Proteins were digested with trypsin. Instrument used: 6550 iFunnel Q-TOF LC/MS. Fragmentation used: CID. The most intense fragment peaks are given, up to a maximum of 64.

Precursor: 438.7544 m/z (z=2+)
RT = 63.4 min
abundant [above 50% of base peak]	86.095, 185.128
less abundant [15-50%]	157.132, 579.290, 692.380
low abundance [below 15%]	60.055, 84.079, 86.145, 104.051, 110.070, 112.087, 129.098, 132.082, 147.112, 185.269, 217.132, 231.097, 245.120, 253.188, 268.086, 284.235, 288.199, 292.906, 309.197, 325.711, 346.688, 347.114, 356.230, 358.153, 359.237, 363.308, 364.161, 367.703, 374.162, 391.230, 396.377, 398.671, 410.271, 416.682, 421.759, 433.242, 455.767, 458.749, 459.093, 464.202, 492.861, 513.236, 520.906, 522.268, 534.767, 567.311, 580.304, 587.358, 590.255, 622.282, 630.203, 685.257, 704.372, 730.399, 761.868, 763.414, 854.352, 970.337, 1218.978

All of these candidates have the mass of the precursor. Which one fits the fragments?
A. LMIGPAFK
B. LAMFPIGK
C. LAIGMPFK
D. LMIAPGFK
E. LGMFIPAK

Best fit: C
In terms of matched b and y ions, the counts are 3 for A, 6 for B, 9 for C, 3 for D and 3 for E.

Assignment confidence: very high
Annotation: 84.079 Imm-K-NH3, 86.095 Imm-L/I, 104.051 Imm-M, 147.112 y_1, 157.132 a_2, 185.128 b_2, 346.688 y_6++, 391.230 y_3, 522.268 y_4, 579.290 y_5, 692.380 y_6, 730.399 b_7, 763.414 y_7